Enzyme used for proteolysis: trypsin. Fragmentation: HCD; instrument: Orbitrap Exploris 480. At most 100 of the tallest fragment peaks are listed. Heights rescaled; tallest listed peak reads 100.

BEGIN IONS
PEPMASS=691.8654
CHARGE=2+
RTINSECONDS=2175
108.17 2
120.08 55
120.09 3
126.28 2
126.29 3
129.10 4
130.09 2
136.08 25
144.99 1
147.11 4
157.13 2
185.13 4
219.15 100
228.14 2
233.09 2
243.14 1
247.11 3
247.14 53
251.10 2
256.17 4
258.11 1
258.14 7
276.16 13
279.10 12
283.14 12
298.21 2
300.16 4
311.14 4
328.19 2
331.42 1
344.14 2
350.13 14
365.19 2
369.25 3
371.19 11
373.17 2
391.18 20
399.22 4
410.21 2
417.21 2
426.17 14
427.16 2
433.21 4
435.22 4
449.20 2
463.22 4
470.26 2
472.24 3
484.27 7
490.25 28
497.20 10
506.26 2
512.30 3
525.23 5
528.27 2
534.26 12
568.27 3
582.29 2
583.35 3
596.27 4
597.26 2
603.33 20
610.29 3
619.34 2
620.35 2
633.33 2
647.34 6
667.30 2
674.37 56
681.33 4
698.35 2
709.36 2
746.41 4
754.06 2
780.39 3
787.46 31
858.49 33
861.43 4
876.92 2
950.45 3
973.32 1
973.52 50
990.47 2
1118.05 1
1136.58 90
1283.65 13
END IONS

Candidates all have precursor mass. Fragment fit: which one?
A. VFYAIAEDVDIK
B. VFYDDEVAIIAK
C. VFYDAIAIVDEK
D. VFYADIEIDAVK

C: VFYDAIAIVDEK. b and y ions matched: 6 for A, 8 for B, 16 for C and 10 for D.

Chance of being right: 99%
Peak labels: 147.11 y1, 276.16 y2, 391.18 y3, 490.25 y4, 603.33 y5, 674.37 y6, 787.46 y7, 858.49 y8, 973.52 y9, 1136.58 y10, 1283.65 y11, 247.14 b2, 410.21 b3, 525.23 b4, 596.27 b5, 780.39 b7, 129.10 y1-H2O, 130.09 y1-NH3, 258.14 y2-H2O, 373.17 y3-H2O, 472.24 y4-H2O, 633.33 y11-H2O++, 219.15 a2, 157.13 int AI-CO, 185.13 int AI, 251.10 int YD-CO, 256.17 int AIA, 279.10 int YD, 283.14 int FY-CO, 298.21 int IAI, 300.16 int DAI, 311.14 int FY, 328.19 int IVD, 344.14 int VDE, 350.13 int YDA, 369.25 int AIAI, 371.19 int DAIA, 399.22 int AIVD, 426.17 int FYD, 463.22 int YDAI, 497.20 int FYDA, 120.08 F immonium, 136.08 Y immonium